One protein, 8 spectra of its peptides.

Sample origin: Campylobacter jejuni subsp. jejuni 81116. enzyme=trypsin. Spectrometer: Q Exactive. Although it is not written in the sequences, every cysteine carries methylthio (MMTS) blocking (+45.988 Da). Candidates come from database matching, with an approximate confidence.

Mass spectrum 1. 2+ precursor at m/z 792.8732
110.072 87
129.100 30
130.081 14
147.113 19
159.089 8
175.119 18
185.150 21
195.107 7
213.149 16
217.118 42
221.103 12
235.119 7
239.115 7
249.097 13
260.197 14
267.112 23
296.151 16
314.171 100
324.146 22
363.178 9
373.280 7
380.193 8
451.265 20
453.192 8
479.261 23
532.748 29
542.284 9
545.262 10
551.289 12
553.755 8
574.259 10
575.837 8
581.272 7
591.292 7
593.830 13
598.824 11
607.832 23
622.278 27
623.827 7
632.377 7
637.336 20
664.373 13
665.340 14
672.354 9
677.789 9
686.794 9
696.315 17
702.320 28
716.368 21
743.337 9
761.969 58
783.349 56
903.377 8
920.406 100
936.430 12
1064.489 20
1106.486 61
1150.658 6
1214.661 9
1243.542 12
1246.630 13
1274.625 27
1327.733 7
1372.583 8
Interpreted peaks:
y8	920.406
imm. H	110.072
y9	1106.486
y7	783.349
y10++	622.278
b4	479.261
a4	451.265
y1	175.119
y6	696.315
b5	665.340
y10	1243.542
y12++	743.337
y11-H2O++	677.789
y11++	686.794
int. LEH	380.193
y11	1372.583
y8-NH3	903.377
Peptide candidates:
* VLEHWHSGTMTMR (0.99)

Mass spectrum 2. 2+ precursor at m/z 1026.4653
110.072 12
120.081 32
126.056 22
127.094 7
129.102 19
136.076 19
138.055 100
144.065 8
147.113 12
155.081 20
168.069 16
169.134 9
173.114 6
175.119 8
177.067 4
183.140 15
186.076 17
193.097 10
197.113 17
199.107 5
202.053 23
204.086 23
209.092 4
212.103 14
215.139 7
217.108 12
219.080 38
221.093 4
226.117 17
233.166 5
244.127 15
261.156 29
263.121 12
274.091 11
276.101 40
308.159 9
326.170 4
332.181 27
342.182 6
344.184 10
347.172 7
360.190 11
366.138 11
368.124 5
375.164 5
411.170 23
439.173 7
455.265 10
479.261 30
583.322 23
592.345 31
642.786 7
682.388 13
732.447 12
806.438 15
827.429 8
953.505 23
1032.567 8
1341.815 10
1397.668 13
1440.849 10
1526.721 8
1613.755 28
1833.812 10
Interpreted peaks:
b3	276.101
b2	219.080
imm. F	120.081
y5	592.345
y4	479.261
y2	261.156
y14	1613.755
y8	953.505
b2-CH4SO	155.081
imm. Y	136.076
y1-H2O	129.102
y7	806.438
y2-NH3	244.127
b3-CH4SO	212.103
y1	147.113
y13	1526.721
int. M(+15.99)GY	368.124
b4-CH4SO	375.164
Peptide candidates:
* AM(+15.99)GYSEDDTLFDVLFANK (0.99)

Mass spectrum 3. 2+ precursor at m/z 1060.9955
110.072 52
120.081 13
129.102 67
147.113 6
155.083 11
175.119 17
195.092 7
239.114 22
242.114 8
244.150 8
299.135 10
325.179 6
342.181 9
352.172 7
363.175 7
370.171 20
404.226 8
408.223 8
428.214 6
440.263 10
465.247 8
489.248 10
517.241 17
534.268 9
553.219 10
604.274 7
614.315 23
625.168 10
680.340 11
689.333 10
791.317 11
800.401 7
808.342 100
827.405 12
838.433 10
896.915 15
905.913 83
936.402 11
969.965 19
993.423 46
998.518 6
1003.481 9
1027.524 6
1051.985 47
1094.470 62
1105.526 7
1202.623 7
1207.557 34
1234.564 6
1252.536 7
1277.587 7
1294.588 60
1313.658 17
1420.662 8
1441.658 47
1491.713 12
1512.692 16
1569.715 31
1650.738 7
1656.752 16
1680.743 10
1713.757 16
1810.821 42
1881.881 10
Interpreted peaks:
y8	808.342
y19++	905.913
y11	1094.470
y13	1294.588
precursor-H2O++	1051.985
y14	1441.658
y10	993.423
y19	1810.821
y12	1207.557
y16	1569.715
int. GQPS	370.171
y20++	969.965
y1	175.119
int. PGSGAF	517.241
b14	1313.658
y15	1512.692
y17	1656.752
y18	1713.757
y19-H2O++	896.915
imm. F	120.081
b9	827.405
y9	936.402
y8-NH3	791.317
a2	155.083
b8	680.340
y5	553.219
int. PGSG	299.135
b6-H2O	534.268
y4	404.226
b4	408.223
b5	465.247
int. PGS	242.114
b11	1027.524
Peptide candidates:
* (-17.03)-QAKPGSGAFSLTGQPSACGTAR (0.99)
Probable second peptide in the scan: HTFSGVASVESSSGEAFHVGK [z=2] - y1 147.113, b2 239.114, y4 440.263, y11 1105.526, y12 1234.564, y14 1420.662, y15 1491.713, b17 1680.743

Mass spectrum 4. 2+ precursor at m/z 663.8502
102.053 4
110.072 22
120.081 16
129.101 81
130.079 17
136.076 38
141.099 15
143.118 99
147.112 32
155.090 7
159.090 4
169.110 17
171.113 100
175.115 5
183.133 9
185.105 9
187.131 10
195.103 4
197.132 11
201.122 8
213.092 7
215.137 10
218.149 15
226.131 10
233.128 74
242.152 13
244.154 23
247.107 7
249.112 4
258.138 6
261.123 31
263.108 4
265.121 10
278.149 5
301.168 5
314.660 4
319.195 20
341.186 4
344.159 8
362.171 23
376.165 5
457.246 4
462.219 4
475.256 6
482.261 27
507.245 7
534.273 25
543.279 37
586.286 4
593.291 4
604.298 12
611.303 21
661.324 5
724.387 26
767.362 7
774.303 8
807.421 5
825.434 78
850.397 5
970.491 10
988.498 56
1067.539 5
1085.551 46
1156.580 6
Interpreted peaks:
b2	171.113
a2	143.118
y1-H2O	129.101
y7	825.434
int. PY-CO	233.128
y8	988.498
y9	1085.551
imm. Y	136.076
y9++	543.279
y1	147.112
int. PY	261.123
y4	482.261
y6	724.387
y9-H2O++	534.273
int. PYT	362.171
y5	611.303
y3	319.195
y2	218.149
b3	242.152
int. PYTLE	604.298
y8-H2O	970.491
int. PYT-H2O	344.159
y2-NH3	201.122
int. YTLE	507.245
int. PYTLEY	767.362
y10	1156.580
int. PYTL	475.256
y7-H2O	807.421
y9-H2O	1067.539
y5-H2O	593.291
Peptide candidates:
* GLAPYTLEYTAK (0.99)

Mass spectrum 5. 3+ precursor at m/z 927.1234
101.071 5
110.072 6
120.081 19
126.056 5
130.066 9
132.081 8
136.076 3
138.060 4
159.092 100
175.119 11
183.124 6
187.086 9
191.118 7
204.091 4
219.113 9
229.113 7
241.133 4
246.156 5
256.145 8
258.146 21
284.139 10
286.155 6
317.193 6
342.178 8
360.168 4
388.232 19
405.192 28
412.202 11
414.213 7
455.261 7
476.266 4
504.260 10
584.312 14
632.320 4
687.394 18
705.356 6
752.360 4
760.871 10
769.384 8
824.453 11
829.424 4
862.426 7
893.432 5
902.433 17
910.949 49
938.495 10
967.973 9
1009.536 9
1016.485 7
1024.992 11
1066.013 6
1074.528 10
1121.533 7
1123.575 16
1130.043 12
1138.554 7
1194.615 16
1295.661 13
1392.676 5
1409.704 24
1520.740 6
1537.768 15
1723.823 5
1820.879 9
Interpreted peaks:
imm. W	159.092
y16++	910.949
b3	405.192
y13	1409.704
imm. F	120.081
y4	388.232
y6	687.394
y16-NH3++	902.433
y10	1123.575
y11	1194.615
y14	1537.768
y12	1295.661
y20-NH3++	1130.043
y1	175.119
y7	824.453
y18++	1024.992
y14-NH3++	760.871
y19++	1074.528
b4	504.260
int. PW	284.139
y8	938.495
y9	1009.536
b2	219.113
y16	1820.879
y17++	967.973
int. QVN	342.178
y14++	769.384
int. PW-CO	256.145
y20++	1138.554
y15++	862.426
a2	191.118
y18-NH3++	1016.485
int. WVQ	414.213
y13++	705.356
y14-NH3	1520.740
imm. H	110.072
y3	317.193
int. WV	286.155
y19-NH3++	1066.013
y13-NH3	1392.676
y2	246.156
imm. Q	101.071
a4	476.266
b5	632.320
Peptide candidates:
* FAWVQVNNPWQNTANANHWIAAAR (0.99)

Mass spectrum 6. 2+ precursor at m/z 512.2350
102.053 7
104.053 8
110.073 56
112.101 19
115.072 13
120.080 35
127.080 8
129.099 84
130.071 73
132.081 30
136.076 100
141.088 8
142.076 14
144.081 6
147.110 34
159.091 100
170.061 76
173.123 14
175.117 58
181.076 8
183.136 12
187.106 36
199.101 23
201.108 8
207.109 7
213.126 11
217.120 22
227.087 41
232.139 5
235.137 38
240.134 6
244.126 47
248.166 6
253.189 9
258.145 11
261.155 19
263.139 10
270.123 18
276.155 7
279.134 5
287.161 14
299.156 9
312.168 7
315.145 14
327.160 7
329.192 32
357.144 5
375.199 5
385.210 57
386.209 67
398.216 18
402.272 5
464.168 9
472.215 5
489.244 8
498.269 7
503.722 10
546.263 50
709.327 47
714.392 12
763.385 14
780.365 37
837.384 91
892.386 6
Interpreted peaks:
imm. Y	136.076
imm. W	159.091
y8	837.384
y1	175.117
y5	546.263
y6	709.327
y7	780.365
b3	315.145
precursor-NH3++	503.722
y4	489.244
y3	375.199
y4-NH3	472.215
Peptide candidates:
* WGAYGNAER (0.99)

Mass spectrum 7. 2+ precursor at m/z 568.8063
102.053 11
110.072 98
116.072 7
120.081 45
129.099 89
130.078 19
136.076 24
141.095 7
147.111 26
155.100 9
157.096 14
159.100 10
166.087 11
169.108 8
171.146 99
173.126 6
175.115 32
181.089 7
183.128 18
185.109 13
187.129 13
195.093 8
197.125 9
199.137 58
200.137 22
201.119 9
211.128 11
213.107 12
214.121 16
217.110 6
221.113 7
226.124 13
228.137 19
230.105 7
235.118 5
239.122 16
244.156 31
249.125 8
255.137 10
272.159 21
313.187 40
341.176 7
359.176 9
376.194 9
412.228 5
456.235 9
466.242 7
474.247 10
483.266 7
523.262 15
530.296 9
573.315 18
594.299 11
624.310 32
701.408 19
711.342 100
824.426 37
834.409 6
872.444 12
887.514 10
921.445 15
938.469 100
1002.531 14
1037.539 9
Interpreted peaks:
y8	938.469
y6	711.342
imm. F	120.081
b3	313.187
y7	824.426
y5	624.310
y4	523.262
y8-NH3	921.445
y3	376.194
y9	1037.539
Peptide candidates:
* VVNLSTFSNR (0.99)

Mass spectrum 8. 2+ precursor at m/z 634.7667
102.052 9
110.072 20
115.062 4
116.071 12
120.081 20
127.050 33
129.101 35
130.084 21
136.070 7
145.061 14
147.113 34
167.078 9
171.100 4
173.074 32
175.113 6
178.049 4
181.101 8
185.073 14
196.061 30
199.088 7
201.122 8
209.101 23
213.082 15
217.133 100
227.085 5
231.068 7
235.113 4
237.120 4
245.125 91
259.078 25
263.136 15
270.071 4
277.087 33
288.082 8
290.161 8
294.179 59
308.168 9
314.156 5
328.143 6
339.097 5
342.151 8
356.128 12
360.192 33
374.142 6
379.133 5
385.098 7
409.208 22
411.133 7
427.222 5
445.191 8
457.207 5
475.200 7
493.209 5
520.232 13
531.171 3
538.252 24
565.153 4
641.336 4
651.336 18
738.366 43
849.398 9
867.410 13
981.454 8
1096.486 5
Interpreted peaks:
y2	294.179
y6	738.366
y1-H2O	129.101
y1	147.113
y4	538.252
y3	409.208
y1-NH3	130.084
imm. F	120.081
y5	651.336
a2	145.061
y7	867.410
y7-H2O	849.398
y8	981.454
int. SLED	445.191
b3	288.082
b4-NH3	385.098
y9	1096.486
b3-H2O	270.071
b5	531.171
Peptide candidates:
* GDDNESLEDFK (0.99)

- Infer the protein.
  Periplasmic nitrate reductase (napA, A8FLJ3).

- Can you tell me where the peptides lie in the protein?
  VVNLSTFSNR (237-246), GLAPYTLEYTAK (369-380), GDDNESLEDFK (384-394), QAKPGSGAFSLTGQPSACGTAR (442-463), FAWVQVNNPWQNTANANHWIAAAR (520-543), WGAYGNAER (576-584), AMGYSEDDTLFDVLFANK (639-656), VLEHWHSGTMTMR (817-829).

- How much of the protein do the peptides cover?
  13% (119 of 924 residues).